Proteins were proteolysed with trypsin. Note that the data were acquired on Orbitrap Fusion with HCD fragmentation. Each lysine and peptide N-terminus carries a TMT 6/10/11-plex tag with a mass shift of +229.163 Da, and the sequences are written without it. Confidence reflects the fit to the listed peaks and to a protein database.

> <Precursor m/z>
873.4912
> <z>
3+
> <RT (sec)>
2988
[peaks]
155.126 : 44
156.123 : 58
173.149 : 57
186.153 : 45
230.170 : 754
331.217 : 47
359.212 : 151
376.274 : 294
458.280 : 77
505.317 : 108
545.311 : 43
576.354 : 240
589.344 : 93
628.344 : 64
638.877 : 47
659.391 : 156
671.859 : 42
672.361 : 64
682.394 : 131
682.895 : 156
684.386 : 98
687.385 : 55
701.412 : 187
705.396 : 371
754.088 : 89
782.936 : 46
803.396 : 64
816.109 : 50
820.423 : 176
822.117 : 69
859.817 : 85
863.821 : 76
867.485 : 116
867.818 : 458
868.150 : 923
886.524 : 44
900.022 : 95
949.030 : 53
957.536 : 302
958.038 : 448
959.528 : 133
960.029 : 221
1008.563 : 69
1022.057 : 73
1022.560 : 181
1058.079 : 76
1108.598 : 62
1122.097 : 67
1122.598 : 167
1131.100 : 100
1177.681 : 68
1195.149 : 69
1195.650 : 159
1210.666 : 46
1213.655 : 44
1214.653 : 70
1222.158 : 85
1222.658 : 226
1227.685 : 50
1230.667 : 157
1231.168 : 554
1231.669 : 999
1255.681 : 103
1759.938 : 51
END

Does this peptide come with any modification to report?
Modifications to report: none.

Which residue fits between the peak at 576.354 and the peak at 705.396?
Delta = 129.042; match: glutamate (E) (residue mass 129.043).

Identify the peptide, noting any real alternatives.
EVSRPASVAESVKDEAEK
Probability correct: 99%
Alternative assignments: nothing close

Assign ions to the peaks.
prec-NH3+++ isotope at 868.150, whole tag at 230.170, prec-NH3+++ at 867.818, b14++ isotope at 958.038, y4+ at 705.396, b14++ at 957.536, y1+ at 376.274, y3+ at 576.354, y14++ isotope at 960.029, b4+ at 701.412, y5+ at 820.423, b17++ isotope at 1122.598, y8++ isotope at 682.895, int(SVKD) at 659.391, b1+ at 359.212, y14++ at 959.528, y8++ at 682.394, prec-H2O+++ at 867.485, y2+ at 505.317, b10+ at 1255.681, b4-NH3+ at 684.386, b13++ at 900.022, y6++ at 589.344, y17+++ at 754.088, b2+ at 458.280, b15++ at 1022.057, y6+ at 1177.681, b17++ at 1122.097, b10++ at 628.344, b11++ isotope at 672.361, y5-NH3+ at 803.396, y4-H2O+ at 687.385, b14-NH3++ at 949.030, a10+ at 1227.685, a1+ at 331.217, y7++ at 638.877, b3+ at 545.311, b11++ at 671.859